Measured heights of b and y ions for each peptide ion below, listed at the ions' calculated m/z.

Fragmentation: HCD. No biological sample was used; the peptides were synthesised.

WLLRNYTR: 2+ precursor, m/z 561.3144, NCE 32
175.119 / 100 (y1)
276.167 / 7 (y2)
300.171 / 42 (b2)
355.191 / 4 (y5^2+)
411.733 / 11 (y6^2+)
413.255 / 2 (b3)
423.735 / 2 (b6^2+)
439.230 / 10 (y3)
468.275 / 11 (y7^2+)
474.259 / 2 (b7^2+)
569.356 / 13 (b4)
683.399 / 8 (b5)
822.458 / 2 (y6)
846.462 / 14 (b6)
947.510 / 42 (b7)

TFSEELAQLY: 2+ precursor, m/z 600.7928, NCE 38
182.081 / 100 (y1)
249.123 / 20 (b2)
295.165 / 31 (y2)
336.155 / 7 (b3)
465.198 / 7 (b4)
594.241 / 26 (b5)
707.325 / 14 (b6)
778.362 / 8 (b7)

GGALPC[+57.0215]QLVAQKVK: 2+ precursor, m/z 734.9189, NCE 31
147.113 / 6 (y1)
186.087 / 38 (b3)
246.181 / 5 (y2)
299.171 / 9 (b4)
374.276 / 4 (y3)
502.335 / 6 (y4)
537.310 / 9 (y9^2+)
573.372 / 18 (y5)
585.837 / 100 (y10^2+)
642.379 / 10 (y11^2+)
672.440 / 12 (y6)
785.524 / 12 (y7)
797.397 / 9 (b8)
913.583 / 10 (y8)
1073.614 / 12 (y9)
1170.666 / 100 (y10)

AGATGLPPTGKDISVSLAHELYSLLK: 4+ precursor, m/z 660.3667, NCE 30
129.066 / 9 (b2)
147.113 / 6 (y1)
200.103 / 9 (b3)
260.197 / 3 (y2)
301.151 / 5 (b4)
358.172 / 2 (b5)
471.256 / 3 (b6)
501.785 / 7 (y8^2+)
537.303 / 2 (y9^2+)
623.376 / 2 (y5)
637.361 / 3 (y11^2+)
686.895 / 2 (y12^2+)
691.053 / 6 (y19^3+)
723.404 / 100 (y20^3+)
730.411 / 3 (y13^2+)
736.460 / 4 (y6)
761.098 / 4 (y21^3+)
780.105 / 12 (y22^3+)
786.953 / 2 (y14^2+)
813.788 / 9 (y23^3+)
831.451 / 2 (b25^3+)
837.467 / 5 (y24^3+)
844.467 / 3 (y15^2+)
856.474 / 3 (y25^3+)
865.503 / 4 (y7)
987.549 / 2 (y18^2+)
1002.562 / 6 (y8)
1036.075 / 6 (y19^2+)
1073.599 / 2 (y9)
1084.602 / 9 (y20^2+)

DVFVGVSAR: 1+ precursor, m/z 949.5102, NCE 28
175.119 / 20 (y1)
215.103 / 4 (b2)
246.156 / 4 (y2)
333.188 / 4 (y3)
362.171 / 18 (b3)
432.257 / 2 (y4)
461.239 / 7 (b4)
489.278 / 5 (y5)
518.261 / 25 (b5)
588.346 / 2 (y6)
617.329 / 15 (b6)
704.361 / 5 (b7)
735.415 / 5 (y7)
775.398 / 1 (b8)
834.483 / 100 (y8)

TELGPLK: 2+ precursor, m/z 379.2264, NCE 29
147.113 / 18 (y1)
231.098 / 53 (b2)
260.197 / 5 (y2)
344.182 / 1 (b3)
357.250 / 29 (y3)
401.203 / 2 (b4)
414.271 / 59 (y4)
527.355 / 100 (y5)
656.398 / 24 (y6)

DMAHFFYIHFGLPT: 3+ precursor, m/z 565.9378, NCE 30
120.066 / 1 (y1)
217.118 / 64 (y2)
247.075 / 9 (b2)
318.112 / 2 (b3)
455.171 / 12 (b4)
581.761 / 43 (b9^2+)
602.239 / 8 (b5)
655.295 / 16 (b10^2+)
683.805 / 100 (b11^2+)
740.348 / 33 (b12^2+)
749.308 / 9 (b6)
912.371 / 16 (b7)
1025.455 / 20 (b8)

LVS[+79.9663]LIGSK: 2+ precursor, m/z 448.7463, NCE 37
147.113 / 24 (y1)
213.160 / 13 (b2)
234.145 / 27 (y2)
291.166 / 100 (y3)
380.158 / 6 (b3)
404.250 / 41 (y4)
517.334 / 12 (y5)
684.333 / 7 (y6)

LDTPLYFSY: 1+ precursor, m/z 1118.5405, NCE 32
229.118 / 56 (b2)
269.113 / 63 (y2)
330.166 / 90 (b3)
427.219 / 100 (b4)
540.303 / 68 (b5)
703.366 / 68 (b6)
789.382 / 88 (y6)
850.435 / 32 (b7)

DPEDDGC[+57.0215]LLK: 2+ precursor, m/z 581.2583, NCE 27
147.113 / 23 (y1)
213.087 / 35 (b2)
260.197 / 15 (y2)
342.130 / 24 (b3)
373.281 / 7 (y3)
457.157 / 14 (b4)
475.218 / 3 (y8^2+)
523.745 / 100 (y9^2+)
533.312 / 4 (y4)
572.183 / 3 (b5)
590.333 / 24 (y5)
629.205 / 2 (b6)
705.360 / 28 (y6)
789.236 / 4 (b7)
820.387 / 69 (y7)
902.320 / 7 (b8)
949.430 / 56 (y8)
1015.404 / 7 (b9)
1046.482 / 2 (y9)

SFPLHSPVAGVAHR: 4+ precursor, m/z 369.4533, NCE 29
156.593 / 6 (y2^2+)
175.119 / 28 (y1)
192.111 / 14 (y3^2+)
235.108 / 19 (b2)
241.645 / 8 (y4^2+)
269.493 / 6 (y8^3+)
270.156 / 19 (y5^2+)
305.675 / 17 (y6^2+)
312.178 / 28 (y2)
344.190 / 8 (y10^3+)
383.215 / 92 (y3)
403.735 / 8 (y8^2+)
414.235 / 8 (y12^3+)
447.251 / 6 (y9^2+)
482.283 / 19 (y4)
515.781 / 8 (y10^2+)
539.305 / 83 (y5)
610.342 / 100 (y6)
709.410 / 8 (y7)
806.463 / 17 (y8)
893.495 / 6 (y9)

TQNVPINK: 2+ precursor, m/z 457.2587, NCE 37
147.113 / 15 (y1)
230.114 / 47 (b2)
236.150 / 3 (y4^2+)
261.156 / 83 (y2)
344.156 / 14 (b3)
374.240 / 13 (y3)
471.293 / 100 (y4)
570.361 / 9 (y5)
684.404 / 8 (y6)

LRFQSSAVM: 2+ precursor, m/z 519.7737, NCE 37
150.058 / 66 (y1)
249.127 / 14 (y2)
270.192 / 5 (b2)
273.163 / 2 (b4^2+)
417.261 / 3 (b3)
545.319 / 8 (b4)
632.352 / 6 (b5)
719.383 / 27 (b6)
790.421 / 100 (b7)
889.489 / 18 (b8)